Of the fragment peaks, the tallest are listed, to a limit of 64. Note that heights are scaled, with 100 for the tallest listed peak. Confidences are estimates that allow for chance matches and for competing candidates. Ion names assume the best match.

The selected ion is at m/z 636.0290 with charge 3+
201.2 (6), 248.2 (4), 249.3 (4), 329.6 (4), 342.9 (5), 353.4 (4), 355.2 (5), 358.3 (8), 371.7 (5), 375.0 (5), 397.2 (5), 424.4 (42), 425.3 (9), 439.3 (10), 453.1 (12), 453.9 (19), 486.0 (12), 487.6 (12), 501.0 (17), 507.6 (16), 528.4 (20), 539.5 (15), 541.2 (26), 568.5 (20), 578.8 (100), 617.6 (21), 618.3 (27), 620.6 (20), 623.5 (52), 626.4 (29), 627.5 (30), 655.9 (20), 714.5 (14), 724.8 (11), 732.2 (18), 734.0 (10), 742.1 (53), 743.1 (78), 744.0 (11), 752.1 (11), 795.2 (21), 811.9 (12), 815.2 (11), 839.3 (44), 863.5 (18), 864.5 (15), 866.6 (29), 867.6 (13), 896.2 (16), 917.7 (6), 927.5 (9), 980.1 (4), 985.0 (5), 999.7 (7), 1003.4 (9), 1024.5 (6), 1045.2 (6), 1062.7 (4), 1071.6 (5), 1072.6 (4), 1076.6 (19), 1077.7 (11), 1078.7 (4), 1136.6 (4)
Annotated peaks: 578.8 (y18^3+), 743.1 (y16^2+), 742.1 (b16^2+), 623.5 (b7), 424.4 (y4), 541.2 (y17^3+), 453.9 (b10^2+), 863.5 (y9), 501.0 (y10^2+), 539.5 (y5), 714.5 (y15^2+), 425.3 (y4 M+1), 397.2 (b9^2+)
Peptide matches:
* GDLK[Label:13C(6)15N(2)]GSGLGLHGAVPDIGVK[Label:13C(6)15N(2)] [likely]
Neutral mass: 1905.065 Da

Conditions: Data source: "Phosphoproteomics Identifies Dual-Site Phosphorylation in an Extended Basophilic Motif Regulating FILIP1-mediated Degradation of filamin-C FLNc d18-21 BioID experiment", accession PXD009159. The biological source of the sample is Mus musculus. The sample: strain: C2; material: myotubes; treatment: electrical pulse stimulation 4 h; time: differentiation day 4; extract: streptavidin pull-down of biotinylated proteins; mixed conditions: BirA* control, BirA*-FLNc d18-21 with biotin, BirA*-FLNc d18-21 without biotin. For digestion, trypsin was used. Spectra from LTQ Orbitrap Elite. Expect fragment mass errors of up to 0.5 m/z.